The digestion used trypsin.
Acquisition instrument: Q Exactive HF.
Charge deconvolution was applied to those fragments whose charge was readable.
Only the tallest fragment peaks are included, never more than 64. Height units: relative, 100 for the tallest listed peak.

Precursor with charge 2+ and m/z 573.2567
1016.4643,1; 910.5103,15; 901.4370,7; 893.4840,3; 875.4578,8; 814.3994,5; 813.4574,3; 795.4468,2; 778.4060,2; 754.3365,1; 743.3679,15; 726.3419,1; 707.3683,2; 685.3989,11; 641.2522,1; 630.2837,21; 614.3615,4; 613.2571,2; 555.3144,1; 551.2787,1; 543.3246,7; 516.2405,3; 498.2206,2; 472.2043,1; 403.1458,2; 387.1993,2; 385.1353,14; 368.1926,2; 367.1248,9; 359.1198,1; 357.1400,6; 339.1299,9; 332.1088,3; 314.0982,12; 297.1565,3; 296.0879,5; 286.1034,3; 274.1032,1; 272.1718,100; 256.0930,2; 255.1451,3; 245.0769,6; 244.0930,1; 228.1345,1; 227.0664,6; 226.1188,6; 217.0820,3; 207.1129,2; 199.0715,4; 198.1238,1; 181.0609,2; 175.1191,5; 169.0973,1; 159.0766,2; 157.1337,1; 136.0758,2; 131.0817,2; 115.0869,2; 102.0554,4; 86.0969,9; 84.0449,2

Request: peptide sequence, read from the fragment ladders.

The 2+ precursor ion, m/z 573.2567, has neutral mass 1144.499 Da.

From the C-terminus, the y series, with water plus one proton (19.018) as its origin:
y1 175.1191: +156.1013 = R
y2 272.1718: +97.0527 = P
y3 387.1993: +115.0275 = D
y4 516.2405: +129.0412 = E
y6 743.3679: +227.1274 = tentatively A + R, or L/I + N, or Q + V, order unknown
y7 814.3994: +71.0315 = A
y8 901.4370: +87.0376 = S
y9 1016.4643: +115.0273 = D
End of the y ladder to MH+: 129.04 = E

Start at 1.007 (a proton) and follow the b series from the N-terminus:
b2 245.0769: +244.0696 = tentatively D + E, or M(+15.99) + P, order unknown
b3 332.1088: +87.0319 = S
b4 403.1458: +71.0370 = A

Together the steps give EDSA<gap 227.1274>EDPR, with each open stretch written as its mass.

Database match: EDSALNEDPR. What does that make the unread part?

The gap of 227.1274 is LN, calculated 227.127.
Total: 1144.500 Da calculated, 1144.499 Da from the precursor.

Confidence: 99%
Marked peaks:
ion	m/z
y1	175.1191
y2	272.1718
y3	387.1993
y4	516.2405
y6	743.3679
y7	814.3994
y8	901.4370
y9	1016.4643
b2	245.0769
b3	332.1088
b4	403.1458
y2-NH3	255.1451
y6-NH3	726.3419
b2-H2O	227.0664
b3-H2O	314.0982
b4-H2O	385.1353
b5-H2O	498.2206
a1	102.0554
a2	217.0820
int SA-CO	131.0817
int SA	159.0766
int LN	228.1345
int NE	244.0930
int DSA-H2O	256.0930
int DSA	274.1032
int NED	359.1198
int LNED	472.2043
E-H2O immonium	84.0449
L/I immonium	86.0969